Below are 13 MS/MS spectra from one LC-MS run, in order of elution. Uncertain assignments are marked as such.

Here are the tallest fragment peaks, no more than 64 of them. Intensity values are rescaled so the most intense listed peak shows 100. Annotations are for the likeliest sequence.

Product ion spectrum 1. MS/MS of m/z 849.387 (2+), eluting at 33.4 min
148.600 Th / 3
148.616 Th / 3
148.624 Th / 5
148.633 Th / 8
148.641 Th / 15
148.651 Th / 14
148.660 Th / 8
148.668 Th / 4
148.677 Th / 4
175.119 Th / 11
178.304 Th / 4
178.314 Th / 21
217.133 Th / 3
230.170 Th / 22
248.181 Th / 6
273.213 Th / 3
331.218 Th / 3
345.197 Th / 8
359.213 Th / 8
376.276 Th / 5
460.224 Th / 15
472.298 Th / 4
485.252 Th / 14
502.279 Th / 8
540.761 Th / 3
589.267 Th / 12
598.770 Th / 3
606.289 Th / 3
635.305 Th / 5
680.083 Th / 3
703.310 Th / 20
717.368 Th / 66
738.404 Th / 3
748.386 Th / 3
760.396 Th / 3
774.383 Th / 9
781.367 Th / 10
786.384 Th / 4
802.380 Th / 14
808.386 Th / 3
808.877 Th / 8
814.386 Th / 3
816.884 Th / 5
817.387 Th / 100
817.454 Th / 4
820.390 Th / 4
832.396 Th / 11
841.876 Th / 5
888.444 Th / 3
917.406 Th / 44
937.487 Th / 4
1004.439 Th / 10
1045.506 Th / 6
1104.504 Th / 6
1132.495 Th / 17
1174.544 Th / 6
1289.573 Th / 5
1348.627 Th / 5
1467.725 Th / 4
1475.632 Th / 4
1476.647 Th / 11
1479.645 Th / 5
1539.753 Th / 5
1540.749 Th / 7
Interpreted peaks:
ion	m/z
y1 +R	175.12
y6	781.37
b1 +(tmt)-D	345.20
b2 +D	460.22
b3 +E	589.27
b4 +N	703.31
b5 +V	802.38
b6 +N(deam)	917.41
b7 +S	1004.44
b8 +Q	1132.50
y4-CH4SO	502.28
y6-CH4SO	717.37
y7-CH4SO	832.40
y9-CH4SO	1045.51
y10-CH4SO	1174.54
y11-CH4SO	1289.57
a5	774.38
a8	1104.50
precursor-CH4SO 2+	817.39
tag ion	230.17
First choice: (tmt)-DDENVN(deam)SQPFM(ox)R, 98%
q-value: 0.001
Precursor neutral mass: 1696.759 Da

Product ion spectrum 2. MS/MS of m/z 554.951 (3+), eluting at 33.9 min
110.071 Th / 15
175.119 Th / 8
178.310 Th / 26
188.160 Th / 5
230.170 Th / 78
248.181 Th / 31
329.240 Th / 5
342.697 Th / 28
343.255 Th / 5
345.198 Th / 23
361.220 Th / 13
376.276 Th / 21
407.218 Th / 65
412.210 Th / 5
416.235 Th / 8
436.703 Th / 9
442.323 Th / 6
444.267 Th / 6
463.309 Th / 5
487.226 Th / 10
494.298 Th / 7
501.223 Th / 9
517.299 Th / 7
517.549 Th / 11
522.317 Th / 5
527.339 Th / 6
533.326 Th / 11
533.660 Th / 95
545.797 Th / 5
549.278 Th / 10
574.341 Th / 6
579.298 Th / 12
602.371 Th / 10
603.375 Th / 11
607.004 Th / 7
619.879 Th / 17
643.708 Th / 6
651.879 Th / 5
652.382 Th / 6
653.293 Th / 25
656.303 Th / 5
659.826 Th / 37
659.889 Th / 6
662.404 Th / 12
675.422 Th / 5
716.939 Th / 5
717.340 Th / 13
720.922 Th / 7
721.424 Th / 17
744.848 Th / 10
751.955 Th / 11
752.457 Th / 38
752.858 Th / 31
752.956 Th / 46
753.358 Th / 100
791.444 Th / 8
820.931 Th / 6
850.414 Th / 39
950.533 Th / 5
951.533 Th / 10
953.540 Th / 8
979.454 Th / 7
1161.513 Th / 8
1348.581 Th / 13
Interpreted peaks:
ion	m/z
y1 +K(tmt)	376.28
y2 +S	463.31
y4 +AQ	662.40
y5 2+ +E(na)	407.22
y10 2+	659.83
b1 +(tmt)-D	345.20
b2 +A	416.24
b3 +Y	579.30
b6 +VGD	850.41
y3-NH3	574.34
precursor-NH3 3+	549.28
tag ion	230.17
First choice: (tmt)-DAYVGDEAQSK(tmt) and a sodium ion in place of a proton (+21.982 Da), position not fixed by the fragments, 90%
Precursor neutral mass: 1661.831 Da

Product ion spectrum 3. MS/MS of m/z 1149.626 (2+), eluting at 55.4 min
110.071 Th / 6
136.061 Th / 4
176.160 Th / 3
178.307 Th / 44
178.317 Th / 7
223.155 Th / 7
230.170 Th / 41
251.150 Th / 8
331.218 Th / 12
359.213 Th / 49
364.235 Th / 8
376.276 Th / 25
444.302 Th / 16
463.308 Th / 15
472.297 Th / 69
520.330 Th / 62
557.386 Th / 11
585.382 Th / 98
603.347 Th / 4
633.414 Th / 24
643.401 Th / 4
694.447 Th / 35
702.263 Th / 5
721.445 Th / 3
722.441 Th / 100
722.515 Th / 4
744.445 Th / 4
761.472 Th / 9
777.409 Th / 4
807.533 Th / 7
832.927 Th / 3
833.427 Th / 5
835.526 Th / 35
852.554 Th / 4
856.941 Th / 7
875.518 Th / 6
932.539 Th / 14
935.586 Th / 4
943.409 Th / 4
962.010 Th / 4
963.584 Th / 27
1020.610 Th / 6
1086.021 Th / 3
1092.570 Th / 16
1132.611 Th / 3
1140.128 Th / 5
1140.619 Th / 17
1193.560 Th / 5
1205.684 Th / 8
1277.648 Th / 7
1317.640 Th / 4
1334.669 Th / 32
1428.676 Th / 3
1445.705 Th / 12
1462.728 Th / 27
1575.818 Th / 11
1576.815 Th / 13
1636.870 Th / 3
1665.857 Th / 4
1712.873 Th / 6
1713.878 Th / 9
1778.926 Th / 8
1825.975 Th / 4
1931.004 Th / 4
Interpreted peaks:
ion	m/z
y1 +K(tmt)	376.28
y2 +S	463.31
y3 +G	520.33
y4 +I	633.41
y5 +Q	761.47
y6 +N	875.52
y7 +G	932.54
y8 +C(cam)	1092.57
y10 +GQ	1277.65
y11 +G	1334.67
y12 +Q	1462.73
y13 +I	1575.82
y14 +H	1712.87
y14 2+	856.94
b1 +(tmt)-E	359.21
b2 +I	472.30
b3 +L	585.38
b4 +H	722.44
b5 +I	835.53
b6 +Q	963.58
b7 +G	1020.61
b9 +GQ	1205.68
b9 2+	603.35
b13 2+	832.93
y5-NH3	744.45
y11-NH3	1317.64
y12-NH3	1445.71
a1	331.22
a2	444.30
a3	557.39
a4	694.45
a5	807.53
a6	935.59
precursor-H2O 2+	1140.13
precursor-NH3 2+	1140.62
int LH-CO	223.16
int LH	251.15
int ILH	364.24
imm. H	110.07
tag ion	230.17
b13 2+ M+1	833.43
y13 M+1	1576.82
y14 M+1	1713.88
First choice: (tmt)-EILHIQGGQC(cam)GNQIGSK(tmt) as its M+1 isotope, 99%
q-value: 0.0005
Precursor neutral mass: 2297.237 Da (M+1 peak)

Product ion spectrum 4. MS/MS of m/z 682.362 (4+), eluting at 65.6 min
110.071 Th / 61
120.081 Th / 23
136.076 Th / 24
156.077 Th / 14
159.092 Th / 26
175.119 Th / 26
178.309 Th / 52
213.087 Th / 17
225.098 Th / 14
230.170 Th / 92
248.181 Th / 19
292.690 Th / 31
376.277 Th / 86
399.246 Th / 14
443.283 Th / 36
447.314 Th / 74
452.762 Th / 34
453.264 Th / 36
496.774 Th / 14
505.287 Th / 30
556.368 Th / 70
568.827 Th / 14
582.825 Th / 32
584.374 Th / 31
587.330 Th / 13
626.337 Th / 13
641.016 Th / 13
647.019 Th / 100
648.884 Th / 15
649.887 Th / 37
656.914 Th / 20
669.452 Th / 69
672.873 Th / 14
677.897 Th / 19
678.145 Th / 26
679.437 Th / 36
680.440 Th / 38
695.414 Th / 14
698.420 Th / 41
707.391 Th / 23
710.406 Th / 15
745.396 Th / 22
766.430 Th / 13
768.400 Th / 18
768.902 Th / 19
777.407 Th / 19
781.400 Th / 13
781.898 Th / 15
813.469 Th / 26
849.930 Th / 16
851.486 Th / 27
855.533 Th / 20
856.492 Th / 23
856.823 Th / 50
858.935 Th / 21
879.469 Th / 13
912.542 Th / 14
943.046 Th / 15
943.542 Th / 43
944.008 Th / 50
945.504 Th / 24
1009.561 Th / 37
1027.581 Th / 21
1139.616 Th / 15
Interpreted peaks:
ion	m/z
y1 +K(tmt)	376.28
y2 +A	447.31
y3 +H	584.37
y3 2+	292.69
y4 +N	698.42
y5 2+ +V	399.25
y7 +PD	1009.56
y7 2+	505.29
y12 2+	781.40
y13 2+ +H	849.93
b2 +(tmt)-NV	443.28
b3 +I	556.37
b4 +I	669.45
b5 +W	855.53
b7 +GN(deam)	1027.58
b8 2+ +H	582.83
b9 2+ +S	626.34
b12 2+ +SSQ	777.41
b13 2+ +Y	858.94
y7-NH3 2+	496.77
b12-H2O 2+	768.40
int PD	213.09
int HS	225.10
imm. H	110.07
imm. Y	136.08
imm. W	159.09
tag ion	230.17
b12-H2O 2+ M+1	768.90
y12 2+ M+1	781.90
First choice: (tmt)-NVIIWGN(deam)HSSSQYPDVNHAK(tmt) as its M+1 isotope, 90%
Precursor neutral mass: 2725.419 Da (M+1 peak)

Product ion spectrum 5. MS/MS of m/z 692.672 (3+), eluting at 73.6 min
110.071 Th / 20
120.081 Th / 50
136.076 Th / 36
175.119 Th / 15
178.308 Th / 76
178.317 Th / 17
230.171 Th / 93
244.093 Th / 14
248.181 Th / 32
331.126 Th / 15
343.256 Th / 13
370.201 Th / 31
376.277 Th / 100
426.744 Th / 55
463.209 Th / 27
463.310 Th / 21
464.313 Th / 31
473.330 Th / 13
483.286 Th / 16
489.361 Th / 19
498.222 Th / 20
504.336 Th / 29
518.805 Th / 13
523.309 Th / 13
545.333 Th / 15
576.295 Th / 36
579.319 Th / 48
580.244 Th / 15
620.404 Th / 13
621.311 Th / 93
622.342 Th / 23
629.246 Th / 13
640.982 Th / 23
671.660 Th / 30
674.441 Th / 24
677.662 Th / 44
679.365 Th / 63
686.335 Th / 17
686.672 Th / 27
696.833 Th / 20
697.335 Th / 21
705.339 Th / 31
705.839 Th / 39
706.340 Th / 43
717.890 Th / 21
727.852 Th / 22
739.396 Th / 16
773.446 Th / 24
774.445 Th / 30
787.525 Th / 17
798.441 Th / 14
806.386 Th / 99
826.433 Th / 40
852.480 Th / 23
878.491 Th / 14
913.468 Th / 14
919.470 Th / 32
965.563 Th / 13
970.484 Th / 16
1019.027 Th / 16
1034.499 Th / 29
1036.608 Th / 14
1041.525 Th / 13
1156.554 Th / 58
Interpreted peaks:
ion	m/z
y1 +R	175.12
y3 +C(cam)Q	463.21
y4 +I	576.30
y5 +E	705.34
y6 +T	806.39
y7 +I	919.47
y8 +D	1034.50
b3 +(tmt)-YTQ	622.34
b4 +G	679.37
b5 +F	826.43
b6 +S	913.47
b7 +G	970.48
b8 +A	1041.53
b9 +D	1156.55
a5	798.44
precursor-H2O 3+	686.34
precursor-NH3 3+	686.67
int GAD	244.09
int SGAD	331.13
imm. F	120.08
imm. Y	136.08
tag ion	230.17
y5 M+1	706.34
First choice: (tmt)-YTQGFSGADITEIC(cam)QR as its M+1 isotope, 90%
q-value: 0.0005
Precursor neutral mass: 2074.994 Da (M+1 peak)

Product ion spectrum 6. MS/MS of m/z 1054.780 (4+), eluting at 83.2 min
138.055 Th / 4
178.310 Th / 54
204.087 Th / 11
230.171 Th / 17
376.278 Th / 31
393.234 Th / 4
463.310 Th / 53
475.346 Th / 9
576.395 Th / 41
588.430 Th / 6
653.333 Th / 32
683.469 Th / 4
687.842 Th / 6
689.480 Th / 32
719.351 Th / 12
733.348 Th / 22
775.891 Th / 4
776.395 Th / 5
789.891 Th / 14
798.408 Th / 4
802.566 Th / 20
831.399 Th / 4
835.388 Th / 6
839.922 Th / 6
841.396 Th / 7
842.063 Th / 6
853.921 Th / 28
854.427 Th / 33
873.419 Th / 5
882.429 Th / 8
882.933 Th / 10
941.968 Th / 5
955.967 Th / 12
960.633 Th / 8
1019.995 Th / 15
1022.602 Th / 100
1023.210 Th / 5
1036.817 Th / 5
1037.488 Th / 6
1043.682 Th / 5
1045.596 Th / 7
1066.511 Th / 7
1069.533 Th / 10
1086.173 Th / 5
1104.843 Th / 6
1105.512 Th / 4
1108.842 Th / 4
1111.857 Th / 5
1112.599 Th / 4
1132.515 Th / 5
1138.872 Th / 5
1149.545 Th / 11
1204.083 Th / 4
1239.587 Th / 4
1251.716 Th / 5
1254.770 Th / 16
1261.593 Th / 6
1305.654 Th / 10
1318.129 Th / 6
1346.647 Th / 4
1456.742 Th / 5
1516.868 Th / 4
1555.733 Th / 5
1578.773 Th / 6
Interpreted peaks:
ion	m/z
y1 +K(tmt)	376.28
y2 +S	463.31
y3 +I	576.40
y4 +L	689.48
y5 +L	802.57
y7 +GT	960.63
y10 +SGM(ox)	1251.72
b7	1305.65
b7 2+	653.33
b8 2+ +C(cam)	733.35
b9 +L	1578.77
b9 2+	789.89
b10 2+ +Q	853.92
b11 2+ +G	882.43
b12 2+ +F	955.97
b13 2+ +Q	1020.00
b14 2+ +V	1069.53
b15 2+ +C(cam)	1149.55
b17 2+ +HS	1261.59
b17 3+	841.40
b18 2+ +L	1318.13
b19 2+ +G	1346.65
b25 3+	1036.82
b27 3+ +M(ox)G	1104.84
y15-CH4SO	1516.87
b11-H2O 2+	873.42
tag ion	230.17
b10 2+ M+1	854.43
b11 2+ M+1	882.93
First choice: (tmt)-K(tmt)EAENC(cam)DC(cam)LQGFQVC(cam)HSLGGGTGSGM(ox)GTLLISK(tmt) as its M+1 isotope, 99%
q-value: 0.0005
Precursor neutral mass: 4215.091 Da (M+1 peak)

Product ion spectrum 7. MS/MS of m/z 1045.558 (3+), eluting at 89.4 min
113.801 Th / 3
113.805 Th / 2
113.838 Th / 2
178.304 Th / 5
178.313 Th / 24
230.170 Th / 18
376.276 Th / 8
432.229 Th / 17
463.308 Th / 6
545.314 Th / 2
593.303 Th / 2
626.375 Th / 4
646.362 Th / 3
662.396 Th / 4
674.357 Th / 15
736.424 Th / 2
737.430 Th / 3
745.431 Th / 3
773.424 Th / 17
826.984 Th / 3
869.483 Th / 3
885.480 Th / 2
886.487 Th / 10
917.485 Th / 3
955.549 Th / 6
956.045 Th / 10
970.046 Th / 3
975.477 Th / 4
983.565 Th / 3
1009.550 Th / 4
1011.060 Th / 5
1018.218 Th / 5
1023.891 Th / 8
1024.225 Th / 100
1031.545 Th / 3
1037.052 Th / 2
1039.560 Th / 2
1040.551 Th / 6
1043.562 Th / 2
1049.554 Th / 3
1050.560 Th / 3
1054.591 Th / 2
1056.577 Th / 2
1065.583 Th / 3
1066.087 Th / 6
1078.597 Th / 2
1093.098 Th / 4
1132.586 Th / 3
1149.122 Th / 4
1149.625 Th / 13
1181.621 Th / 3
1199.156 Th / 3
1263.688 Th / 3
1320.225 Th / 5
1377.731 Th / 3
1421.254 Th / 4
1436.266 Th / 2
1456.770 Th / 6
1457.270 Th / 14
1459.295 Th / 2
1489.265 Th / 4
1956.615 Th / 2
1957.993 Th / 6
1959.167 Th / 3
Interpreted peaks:
ion	m/z
y1 +K(tmt)	376.28
y2 +S	463.31
y3 +Y	626.38
y5 +PY	886.49
y6 +Y	1049.55
y17 2+	1132.59
b2 +(tmt)-SD	432.23
b3 +L	545.31
b4 +E	674.36
b5 +V	773.42
b7 +PI	983.57
b8 +A	1054.59
b10 2+ +IR	662.40
b14 2+	869.48
y6-H2O	1031.55
y14-NH3 2+	975.48
a4	646.36
a5	745.43
precursor-CH4SO 3+	1023.89
tag ion	230.17
precursor-CH4SO 3+ M+1	1024.23
y6 M+1	1050.56
First choice: (tmt)-SDLEVPIAIRPTSETVM(ox)YPYYSK(tmt) as its M+1 isotope, 99%
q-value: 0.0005
Precursor neutral mass: 3133.652 Da (M+1 peak)

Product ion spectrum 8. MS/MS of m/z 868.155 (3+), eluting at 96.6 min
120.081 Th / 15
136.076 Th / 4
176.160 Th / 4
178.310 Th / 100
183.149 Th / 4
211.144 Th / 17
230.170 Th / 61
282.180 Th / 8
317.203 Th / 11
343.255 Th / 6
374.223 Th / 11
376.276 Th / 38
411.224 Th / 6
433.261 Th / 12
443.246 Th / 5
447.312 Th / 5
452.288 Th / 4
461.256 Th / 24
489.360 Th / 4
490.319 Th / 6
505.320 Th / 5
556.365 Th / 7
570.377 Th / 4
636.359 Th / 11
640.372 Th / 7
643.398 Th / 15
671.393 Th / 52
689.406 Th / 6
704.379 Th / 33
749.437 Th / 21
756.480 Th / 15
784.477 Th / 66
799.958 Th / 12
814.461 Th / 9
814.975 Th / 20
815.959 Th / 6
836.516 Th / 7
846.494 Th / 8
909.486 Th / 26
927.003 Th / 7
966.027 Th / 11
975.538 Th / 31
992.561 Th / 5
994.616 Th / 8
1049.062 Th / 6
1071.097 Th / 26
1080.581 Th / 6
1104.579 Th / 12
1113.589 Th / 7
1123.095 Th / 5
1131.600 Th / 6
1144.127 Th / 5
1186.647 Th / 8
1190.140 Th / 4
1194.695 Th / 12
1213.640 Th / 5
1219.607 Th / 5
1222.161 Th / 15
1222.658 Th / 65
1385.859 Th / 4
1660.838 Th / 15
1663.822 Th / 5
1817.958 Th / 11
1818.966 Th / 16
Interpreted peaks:
ion	m/z
y1 +K(tmt)	376.28
y2 +E	505.32
y3 +M	636.36
y4 +I	749.44
y6 +PE	975.54
y7 +E	1104.58
y9 2+ +FR	704.38
y13	1817.96
y13 2+	909.49
y14 2+ +I	966.03
y16 2+ +PL	1071.10
b1 +(tmt)-S	317.20
b2 +G	374.22
b3 +S	461.26
b5 +PL	671.39
b6 +I	784.48
b8 +PL	994.62
b10 +AE	1194.70
b15 2+	927.00
b17 2+ +IM	1049.06
b18 2+ +E	1113.59
b3-H2O	443.25
a3	433.26
a5	643.40
a6	756.48
int PL-CO	183.15
int PL	211.14
int PLA	282.18
int PLAE	411.22
imm. F	120.08
tag ion	230.17
y13 M+1	1818.97
First choice: (tmt)-SGSPLIPLAEFREPEIMEK(tmt) as its M+1 isotope, 99%
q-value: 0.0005
Precursor neutral mass: 2601.443 Da (M+1 peak)

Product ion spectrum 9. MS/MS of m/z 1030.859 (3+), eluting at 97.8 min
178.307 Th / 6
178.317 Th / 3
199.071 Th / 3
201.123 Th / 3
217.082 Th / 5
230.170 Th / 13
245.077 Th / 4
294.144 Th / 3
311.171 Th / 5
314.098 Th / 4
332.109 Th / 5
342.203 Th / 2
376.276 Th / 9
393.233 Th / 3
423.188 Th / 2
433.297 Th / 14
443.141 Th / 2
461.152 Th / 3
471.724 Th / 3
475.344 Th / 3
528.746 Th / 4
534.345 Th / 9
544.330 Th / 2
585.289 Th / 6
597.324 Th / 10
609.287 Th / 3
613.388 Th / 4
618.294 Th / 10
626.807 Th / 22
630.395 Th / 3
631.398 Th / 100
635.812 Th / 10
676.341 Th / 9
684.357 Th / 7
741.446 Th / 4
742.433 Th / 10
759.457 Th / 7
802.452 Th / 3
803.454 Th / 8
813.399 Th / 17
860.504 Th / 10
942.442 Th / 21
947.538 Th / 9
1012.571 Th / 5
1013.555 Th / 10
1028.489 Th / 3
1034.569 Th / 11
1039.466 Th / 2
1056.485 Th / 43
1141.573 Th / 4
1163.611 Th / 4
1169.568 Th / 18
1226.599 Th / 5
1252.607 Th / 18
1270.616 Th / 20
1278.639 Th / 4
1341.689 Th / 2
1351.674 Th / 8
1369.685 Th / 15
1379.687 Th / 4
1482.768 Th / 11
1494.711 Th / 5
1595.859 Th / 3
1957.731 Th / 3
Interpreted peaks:
ion	m/z
y1 +K(tmt)	376.28
y2 +G	433.30
y3 +T	534.35
y4 +P	631.40
y5 +Q	759.46
y6 +T	860.50
y7 +S	947.54
y8 +S	1034.57
y9 +E	1163.61
y10 +D	1278.64
y11 +T	1379.69
y12 +D	1494.71
b1 +(tmt)-Y	393.23
b3 +GF	597.32
b4 +S	684.36
b5 +E	813.40
b6 +E	942.44
b7 +N	1056.49
b8 +I	1169.57
b9 +T	1270.62
b10 +V	1369.69
b11 +L	1482.77
b12 +I	1595.86
y4-H2O	613.39
y5-H2O	741.45
y5-NH3	742.43
b7-NH3	1039.47
b9-H2O	1252.61
b10-H2O	1351.67
a7	1028.49
a8	1141.57
a10	1341.69
int SE-H2O	199.07
int TV	201.12
int SE	217.08
int DE	245.08
int DTD-H2O	314.10
int DTD	332.11
int LID	342.20
int DTDE	461.15
tag ion	230.17
First choice: (tmt)-YGFSEENITVLIDTDESSTQPTGK(tmt) as its M+1 isotope, 99%
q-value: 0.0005
Precursor neutral mass: 3089.555 Da (M+1 peak)

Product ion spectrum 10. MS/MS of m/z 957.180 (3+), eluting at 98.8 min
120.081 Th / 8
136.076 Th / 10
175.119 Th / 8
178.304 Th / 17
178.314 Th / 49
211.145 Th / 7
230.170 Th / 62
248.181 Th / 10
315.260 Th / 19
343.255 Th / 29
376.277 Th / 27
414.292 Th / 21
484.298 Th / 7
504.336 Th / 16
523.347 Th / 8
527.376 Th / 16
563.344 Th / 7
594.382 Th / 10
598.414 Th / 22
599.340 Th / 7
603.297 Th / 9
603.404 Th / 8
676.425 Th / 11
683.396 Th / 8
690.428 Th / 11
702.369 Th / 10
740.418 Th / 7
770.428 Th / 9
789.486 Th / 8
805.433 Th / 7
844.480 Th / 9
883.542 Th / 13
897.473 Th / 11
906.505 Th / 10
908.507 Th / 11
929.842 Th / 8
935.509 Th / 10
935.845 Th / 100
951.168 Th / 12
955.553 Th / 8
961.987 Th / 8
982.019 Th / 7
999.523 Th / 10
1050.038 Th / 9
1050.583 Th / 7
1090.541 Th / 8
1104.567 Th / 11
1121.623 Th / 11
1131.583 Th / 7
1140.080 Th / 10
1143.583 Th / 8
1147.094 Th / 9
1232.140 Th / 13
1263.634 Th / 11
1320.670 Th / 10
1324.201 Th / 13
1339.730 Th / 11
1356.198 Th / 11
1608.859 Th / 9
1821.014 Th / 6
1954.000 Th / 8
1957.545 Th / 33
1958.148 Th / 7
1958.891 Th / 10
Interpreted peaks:
ion	m/z
y1 +R	175.12
y6	690.43
y8 +TD	906.51
y11 2+ +TK(tmt)D	740.42
y12 +E	1608.86
y15 2+ +PEY	999.52
y16 2+ +T	1050.04
y17 2+ +Y	1131.58
y19 2+ +TY	1263.63
b1 +(tmt)-L	343.26
b4 +TYY	770.43
b12 2+	982.02
a1	315.26
precursor-NH3 3+	951.17
imm. F	120.08
imm. Y	136.08
tag ion	230.17
First choice: (tmt)-LTYYTPEYETK(tmt)DTDILAAFR as its M+1 isotope, 85%; alternatively none of these, 15%
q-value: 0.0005
Precursor neutral mass: 2868.518 Da (M+1 peak)

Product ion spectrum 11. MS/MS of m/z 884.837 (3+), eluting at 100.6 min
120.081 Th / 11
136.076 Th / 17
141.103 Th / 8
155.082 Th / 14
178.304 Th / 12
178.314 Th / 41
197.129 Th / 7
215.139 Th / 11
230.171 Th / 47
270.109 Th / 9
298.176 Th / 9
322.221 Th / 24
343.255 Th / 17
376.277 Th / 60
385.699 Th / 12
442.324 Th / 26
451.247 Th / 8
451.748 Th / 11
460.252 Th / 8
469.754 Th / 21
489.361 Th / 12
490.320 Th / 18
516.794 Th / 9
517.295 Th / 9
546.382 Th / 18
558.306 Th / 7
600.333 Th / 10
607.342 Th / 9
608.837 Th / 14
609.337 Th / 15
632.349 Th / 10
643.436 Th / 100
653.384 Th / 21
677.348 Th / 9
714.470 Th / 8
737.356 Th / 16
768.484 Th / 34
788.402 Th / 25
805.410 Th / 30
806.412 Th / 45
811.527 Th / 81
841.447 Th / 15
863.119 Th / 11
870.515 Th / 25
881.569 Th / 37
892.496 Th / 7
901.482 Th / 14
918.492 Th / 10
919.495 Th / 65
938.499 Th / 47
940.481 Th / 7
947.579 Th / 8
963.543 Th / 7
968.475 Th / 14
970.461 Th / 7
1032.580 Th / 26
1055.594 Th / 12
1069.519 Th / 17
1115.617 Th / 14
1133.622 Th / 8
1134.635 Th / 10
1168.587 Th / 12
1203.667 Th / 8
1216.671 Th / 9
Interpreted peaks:
ion	m/z
y1 +K(tmt)	376.28
y2 +L	489.36
y3 +G	546.38
y4 +P	643.44
y4 2+	322.22
y5 +A	714.47
y6 +P	811.53
y8 +DE	1055.59
b4	632.35
b6 +SS	806.41
b7 +L	919.50
b8 +L	1032.58
b9 +T	1133.62
b6-H2O	788.40
b7-H2O	901.48
b9-H2O	1115.62
b10-H2O	1216.67
int PG	155.08
int LT-H2O	197.13
int LT	215.14
imm. F	120.08
tag ion	230.17
b9 M+1	1134.64
First choice: (tmt)-VSTDSSLLTTLTFDEPAPGLK(tmt) as its M+2 isotope, 90%
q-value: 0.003
Precursor neutral mass: 2651.489 Da (M+2 peak)

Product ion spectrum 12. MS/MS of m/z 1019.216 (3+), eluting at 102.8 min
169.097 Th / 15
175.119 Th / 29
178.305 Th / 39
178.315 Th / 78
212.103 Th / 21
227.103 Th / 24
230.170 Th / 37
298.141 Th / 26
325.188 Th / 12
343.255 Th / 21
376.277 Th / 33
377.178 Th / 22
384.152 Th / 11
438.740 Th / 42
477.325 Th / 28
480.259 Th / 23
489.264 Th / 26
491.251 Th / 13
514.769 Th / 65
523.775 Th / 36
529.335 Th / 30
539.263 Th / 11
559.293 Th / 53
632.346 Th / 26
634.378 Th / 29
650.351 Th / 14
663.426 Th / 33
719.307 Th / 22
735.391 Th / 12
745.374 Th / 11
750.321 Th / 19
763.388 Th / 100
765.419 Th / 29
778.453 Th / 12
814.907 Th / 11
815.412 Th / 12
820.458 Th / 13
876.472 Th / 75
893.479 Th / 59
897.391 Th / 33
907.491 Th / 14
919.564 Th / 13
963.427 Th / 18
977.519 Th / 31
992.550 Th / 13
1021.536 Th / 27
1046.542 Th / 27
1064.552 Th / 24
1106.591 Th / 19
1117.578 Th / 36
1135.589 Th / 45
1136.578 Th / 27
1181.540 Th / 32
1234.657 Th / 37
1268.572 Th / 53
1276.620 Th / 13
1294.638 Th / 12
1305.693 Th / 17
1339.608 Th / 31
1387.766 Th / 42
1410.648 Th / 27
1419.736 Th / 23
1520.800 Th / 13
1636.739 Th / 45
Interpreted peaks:
ion	m/z
y1 +K(tmt)	376.28
y2 +T	477.33
y4 +SV	663.43
y5 +D	778.45
y7 +VN(deam)	992.55
y8 +N	1106.59
y11 +PAI	1387.77
b1 +(tmt)-L	343.26
b3 +YQ	634.38
b4 +M	765.42
b5 +Q	893.48
b6 +Q	1021.54
b7 +N	1135.59
b7-H2O	1117.58
b9-NH3	1276.62
tag ion	230.17
First choice: (tmt)-LYQMQQNGTLLFPAINVN(deam)DSVTK(tmt) as its M+2 isotope, 75%; alternatively (tmt)-LYQMQQNGTLLFPAIN(deam)VNDSVTK(tmt) as its M+2 isotope, 10%; alternatively (tmt)-LYQMQQN(deam)GTLLFPAINVNDSVTK(tmt) as its M+2 isotope, 5%
Precursor neutral mass: 3054.626 Da (M+2 peak)

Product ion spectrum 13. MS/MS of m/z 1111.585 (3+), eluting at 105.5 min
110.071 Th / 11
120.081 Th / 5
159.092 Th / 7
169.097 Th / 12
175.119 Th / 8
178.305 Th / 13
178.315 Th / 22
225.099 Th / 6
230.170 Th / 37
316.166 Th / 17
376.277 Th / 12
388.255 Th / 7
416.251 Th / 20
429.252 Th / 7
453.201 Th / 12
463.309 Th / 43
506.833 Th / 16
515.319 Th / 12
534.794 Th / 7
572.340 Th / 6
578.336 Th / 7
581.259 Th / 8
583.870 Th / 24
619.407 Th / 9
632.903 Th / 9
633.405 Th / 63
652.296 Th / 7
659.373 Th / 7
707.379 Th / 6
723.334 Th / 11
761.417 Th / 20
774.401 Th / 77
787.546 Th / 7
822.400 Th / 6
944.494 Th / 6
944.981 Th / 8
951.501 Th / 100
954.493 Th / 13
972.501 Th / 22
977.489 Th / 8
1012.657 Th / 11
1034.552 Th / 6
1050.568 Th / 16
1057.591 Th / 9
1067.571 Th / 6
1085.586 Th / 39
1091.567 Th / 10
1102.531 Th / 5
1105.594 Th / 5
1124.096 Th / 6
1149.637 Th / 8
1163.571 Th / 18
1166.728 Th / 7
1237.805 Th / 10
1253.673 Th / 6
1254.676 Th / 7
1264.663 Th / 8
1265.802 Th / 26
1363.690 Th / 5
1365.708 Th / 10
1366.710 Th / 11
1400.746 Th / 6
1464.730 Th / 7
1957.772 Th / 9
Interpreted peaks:
ion	m/z
y1 +K(tmt)	376.28
y2 +S	463.31
y3 +D	578.34
y4 +E	707.38
y6 +PF	951.50
y7 +V	1050.57
y8 +V	1149.64
y9 +D	1264.66
y10 +T	1365.71
b1 +(tmt)-W	416.25
b2 +V	515.32
b3 +G	572.34
b4 +S	659.37
b5 +D	774.40
b7 +PT	972.50
b8 +L	1085.59
b10 +PA	1253.67
b11 +F	1400.75
b18 2+	1091.57
b7-H2O	954.49
b8-H2O	1067.57
a1	388.26
a8	1057.59
int PA	169.10
int SH	225.10
int PAF	316.17
int LPAF	429.25
imm. H	110.07
imm. F	120.08
imm. W	159.09
tag ion	230.17
b10 M+1	1254.68
y10 M+1	1366.71
First choice: (tmt)-WVGSDPTLPAFLLN(deam)SHTDVVPFEDSK(tmt) as its M+2 isotope, 90%
Precursor neutral mass: 3331.733 Da (M+2 peak)

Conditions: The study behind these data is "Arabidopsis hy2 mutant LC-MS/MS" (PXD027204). The sample was prepared from Arabidopsis thaliana. Sample conditions: strain: Col-4; material: seedlings; genotype: wild type; medium: half-strength Murashige and Skoog, 1% sucrose, agar; fraction: 5. The digesting enzyme was trypsin. Mass spectrometer Orbitrap Fusion Lumos, fragmentation HCD.